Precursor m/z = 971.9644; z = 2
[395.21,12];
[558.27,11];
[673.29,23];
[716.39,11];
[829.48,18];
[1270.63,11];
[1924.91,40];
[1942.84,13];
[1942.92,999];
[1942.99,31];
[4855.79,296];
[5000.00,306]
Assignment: HGSIYDYYDILEEIGR
Estimated confidence: good, 90%
Alternative assignments: nothing close
Mods: none
Precursor error: +1.7 ppm
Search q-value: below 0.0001
Precursor neutral mass: 1941.914 Da
Order taken from the database: H1-I4, Y7-D9, L11-R16
Marked peaks: 395.21 is b4 | 558.27 is b5 | 673.29 is b6 | 716.39 is y6 | 829.48 is y7 | 1270.63 is y10 | 1942.92 is p

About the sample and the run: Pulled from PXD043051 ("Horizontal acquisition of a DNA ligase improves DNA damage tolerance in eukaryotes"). The sample was prepared from Adineta vaga. Sample conditions: material: whole animal soluble protein extract. The digestion used trypsin. Instrument: timsTOF Pro.